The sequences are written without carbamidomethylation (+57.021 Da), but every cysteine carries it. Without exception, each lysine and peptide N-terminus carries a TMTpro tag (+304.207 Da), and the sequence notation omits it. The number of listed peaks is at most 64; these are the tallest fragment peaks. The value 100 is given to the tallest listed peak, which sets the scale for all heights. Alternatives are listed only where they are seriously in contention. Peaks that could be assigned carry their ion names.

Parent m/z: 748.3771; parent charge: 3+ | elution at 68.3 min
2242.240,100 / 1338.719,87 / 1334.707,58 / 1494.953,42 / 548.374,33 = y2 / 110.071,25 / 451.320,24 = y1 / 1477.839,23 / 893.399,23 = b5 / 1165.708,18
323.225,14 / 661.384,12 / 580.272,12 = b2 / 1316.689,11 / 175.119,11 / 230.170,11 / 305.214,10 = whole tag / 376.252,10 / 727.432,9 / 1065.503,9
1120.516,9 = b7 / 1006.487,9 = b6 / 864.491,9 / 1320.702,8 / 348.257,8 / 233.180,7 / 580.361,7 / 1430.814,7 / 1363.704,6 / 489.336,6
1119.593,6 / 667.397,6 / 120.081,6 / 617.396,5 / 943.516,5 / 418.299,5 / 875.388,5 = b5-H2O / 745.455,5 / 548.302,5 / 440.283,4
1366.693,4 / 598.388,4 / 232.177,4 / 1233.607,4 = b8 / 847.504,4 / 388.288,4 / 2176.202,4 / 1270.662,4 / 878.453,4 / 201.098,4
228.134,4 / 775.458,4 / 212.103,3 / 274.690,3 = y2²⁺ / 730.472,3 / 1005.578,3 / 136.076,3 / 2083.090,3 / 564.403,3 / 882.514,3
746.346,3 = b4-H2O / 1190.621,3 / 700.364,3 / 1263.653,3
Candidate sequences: {"CDPSEINISDEMPK": 0.99}
Chemical formula: C82[13C]14H157N19[15N]4O33S2
Theoretical neutral mass: 2242.1107 Da
Precursor mass error: -0.5 ppm
Backbone bonds with an ion: 7 of 13
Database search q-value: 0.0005
From protein: Electroneutral sodium bicarbonate exchanger 1 (Slc4a8, Q6RVG2)
Location: 1058-1071
Species: Rattus norvegicus
Measured neutral mass: 2242.109 Da
Order not fixed by the main ion series: C1-D2, P3-E5, S9-M12

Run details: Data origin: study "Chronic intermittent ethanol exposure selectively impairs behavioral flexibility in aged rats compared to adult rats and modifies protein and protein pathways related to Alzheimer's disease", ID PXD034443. Material from Rattus norvegicus was analysed. Sample details: material: hippocampus; time: aged (70 weeks old at start); tmt mix: ethanol gavage and water gavage rats; fraction: 14. Digested with trypsin. Instrument | Q Exactive HF.